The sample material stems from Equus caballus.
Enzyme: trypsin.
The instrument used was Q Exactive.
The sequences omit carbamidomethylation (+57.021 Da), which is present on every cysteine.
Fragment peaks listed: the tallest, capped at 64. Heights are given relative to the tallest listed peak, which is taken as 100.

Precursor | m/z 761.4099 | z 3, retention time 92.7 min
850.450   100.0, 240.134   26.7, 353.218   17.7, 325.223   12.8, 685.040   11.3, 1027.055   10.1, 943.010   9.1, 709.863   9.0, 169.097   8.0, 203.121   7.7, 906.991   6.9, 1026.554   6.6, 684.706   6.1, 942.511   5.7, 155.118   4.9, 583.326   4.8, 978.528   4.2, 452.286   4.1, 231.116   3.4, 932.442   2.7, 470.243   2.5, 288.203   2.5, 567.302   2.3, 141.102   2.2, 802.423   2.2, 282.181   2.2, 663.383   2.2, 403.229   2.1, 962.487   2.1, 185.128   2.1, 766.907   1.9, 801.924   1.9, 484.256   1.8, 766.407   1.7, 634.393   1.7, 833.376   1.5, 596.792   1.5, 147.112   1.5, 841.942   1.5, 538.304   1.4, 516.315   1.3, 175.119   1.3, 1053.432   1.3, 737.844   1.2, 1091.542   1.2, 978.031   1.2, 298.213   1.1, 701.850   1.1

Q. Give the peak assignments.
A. 175.119 = y1+; 288.203 = y2+; 709.863 = y11++; 766.407 = y12++; 801.924 = y13++; 850.450 = y14++; 906.991 = y15++; 942.511 = y16++; 978.031 = y17++; 1026.554 = y18++; 684.706 = y18+++; 231.116 = b2+; 470.243 = b5+; 583.326 = b6+; 841.942 = y14-NH3++; 203.121 = a2+; 141.102 = int. PA-CO; 169.097 = int. PA; 185.128 = int. AL; 240.134 = int. PAA; 282.181 = int. ALP; 353.218 = int. PAAL; 685.040 = y18+++ isotope; 766.907 = y12++ isotope; 802.423 = y13++ isotope; 943.010 = y16++ isotope; 1027.055 = y18++ isotope

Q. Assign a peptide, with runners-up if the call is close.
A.
1. VMPAALPAIPQPVCTYRELR, 99%